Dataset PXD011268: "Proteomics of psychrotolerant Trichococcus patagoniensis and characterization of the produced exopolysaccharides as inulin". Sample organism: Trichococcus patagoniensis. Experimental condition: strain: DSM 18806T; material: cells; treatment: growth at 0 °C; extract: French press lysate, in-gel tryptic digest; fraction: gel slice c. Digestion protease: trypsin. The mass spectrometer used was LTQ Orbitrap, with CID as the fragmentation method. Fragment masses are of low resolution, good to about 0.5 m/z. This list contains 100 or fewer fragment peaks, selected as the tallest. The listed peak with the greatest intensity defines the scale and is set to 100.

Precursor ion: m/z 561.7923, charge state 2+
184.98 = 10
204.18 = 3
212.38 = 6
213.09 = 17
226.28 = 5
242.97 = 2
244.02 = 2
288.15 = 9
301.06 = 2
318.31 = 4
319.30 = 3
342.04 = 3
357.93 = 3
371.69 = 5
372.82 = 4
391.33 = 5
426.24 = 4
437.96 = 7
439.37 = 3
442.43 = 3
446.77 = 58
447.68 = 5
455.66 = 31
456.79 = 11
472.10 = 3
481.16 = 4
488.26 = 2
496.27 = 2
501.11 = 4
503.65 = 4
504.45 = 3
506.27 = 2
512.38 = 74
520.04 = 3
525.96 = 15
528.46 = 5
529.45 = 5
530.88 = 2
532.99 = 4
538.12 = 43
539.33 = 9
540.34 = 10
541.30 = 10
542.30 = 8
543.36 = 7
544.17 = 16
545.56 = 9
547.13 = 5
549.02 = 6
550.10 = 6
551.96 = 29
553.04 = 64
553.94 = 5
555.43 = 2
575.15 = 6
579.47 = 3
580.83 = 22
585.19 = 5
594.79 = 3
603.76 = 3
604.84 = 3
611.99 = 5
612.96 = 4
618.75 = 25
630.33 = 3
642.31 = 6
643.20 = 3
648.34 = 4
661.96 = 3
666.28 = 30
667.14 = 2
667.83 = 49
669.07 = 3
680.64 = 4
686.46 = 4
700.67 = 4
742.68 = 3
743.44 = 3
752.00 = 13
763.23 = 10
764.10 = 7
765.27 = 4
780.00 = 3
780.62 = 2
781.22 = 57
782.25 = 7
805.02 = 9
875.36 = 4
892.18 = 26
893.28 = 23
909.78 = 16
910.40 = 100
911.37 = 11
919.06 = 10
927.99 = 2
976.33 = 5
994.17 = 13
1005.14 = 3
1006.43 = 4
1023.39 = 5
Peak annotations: {"y2 +GK": 204.18, "y4 +YN": 481.16, "y5 +G": 538.12, "y6 +K": 666.28, "y7 +D": 781.22, "y8 +E": 910.40, "y8(2+)": 455.66, "y9 +L": 1023.39, "y9(2+)": 512.38, "b2 +VL": 213.09, "b3 +E": 342.04, "b5 +DK": 585.19, "b6 +G": 642.31, "b9 +YNG": 976.33, "y3-17": 301.06, "y7-18": 763.23, "y8-18(2+)": 446.77, "y9-17": 1006.43, "a2": 184.98, "prec-18(2+)": 553.04, "y6 M+1": 667.14, "y7 M+1": 782.25, "y8 M+1": 911.37}
Candidate peptides: {"VLEDKGYNGK": 0.90}
Mods: none
Formula: C49H79N13O17
Calculated mass: 1121.5717 Da
Precursor mass error: -1.5 ppm
Matched intensity: 50%
Cleavages seen: 8 of 9
From protein: Carbohydrate ABC transporter ATP-binding protein (CUT1 family) (C8U37_11175, A0A2T5IJI8)
Position in protein: 270-279
Neutral mass: 1121.570 Da
Order taken from the database: Y7-N8